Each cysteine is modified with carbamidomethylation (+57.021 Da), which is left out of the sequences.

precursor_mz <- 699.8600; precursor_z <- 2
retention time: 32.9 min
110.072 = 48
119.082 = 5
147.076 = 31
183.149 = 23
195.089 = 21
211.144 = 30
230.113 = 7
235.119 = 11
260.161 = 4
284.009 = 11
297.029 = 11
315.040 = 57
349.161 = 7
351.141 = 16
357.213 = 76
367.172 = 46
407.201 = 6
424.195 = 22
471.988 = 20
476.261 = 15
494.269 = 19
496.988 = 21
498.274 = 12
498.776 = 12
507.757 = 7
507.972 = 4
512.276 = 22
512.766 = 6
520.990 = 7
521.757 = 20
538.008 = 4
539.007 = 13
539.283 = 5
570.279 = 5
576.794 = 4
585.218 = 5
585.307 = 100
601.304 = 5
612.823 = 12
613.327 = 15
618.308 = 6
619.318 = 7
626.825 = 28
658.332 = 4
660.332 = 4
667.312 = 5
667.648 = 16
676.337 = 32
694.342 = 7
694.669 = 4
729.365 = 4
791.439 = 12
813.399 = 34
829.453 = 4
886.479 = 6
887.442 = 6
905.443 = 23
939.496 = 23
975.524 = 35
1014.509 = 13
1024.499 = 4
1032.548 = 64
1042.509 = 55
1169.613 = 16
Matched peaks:
- y1, 147.076
- y2, 260.161
- y3, 357.213
- y4, 494.269
- y7, 791.439
- y9, 975.524
- y10, 1032.548
- y11, 1169.613
- y11²⁺, 585.307
- b2, 230.113
- b3, 367.172
- b4, 424.195
- b9, 905.443
- b10, 1042.509
- b10²⁺, 521.757
- b11²⁺, 570.279
- b12²⁺, 626.825
- y4-H2O, 476.261
- y11-NH3²⁺, 576.794
- b3-H2O, 349.161
- b9-H2O, 887.442
- b10-H2O, 1024.499
- b12-NH3²⁺, 618.308
- a10, 1014.509
- PI-CO internal, 183.149
- HG internal, 195.089
- PI internal, 211.144
- HP internal, 235.119
- PSPTVH internal, 619.318
- Imm-H, 110.072
Suggested sequence: TQHGPSPTVHPIQ
P(correct): 0.99
Formula: C61H95N19O19 | Theoretical neutral mass: 1397.7052 Da | Protein match: Cytosolic arginine sensor for mTORC1 subunit 1 (CASTOR1, Q8WTX7) | Precursor neutral mass: 1397.705 Da

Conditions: Taxon: Homo sapiens. The peptide ions were fragmented by HCD.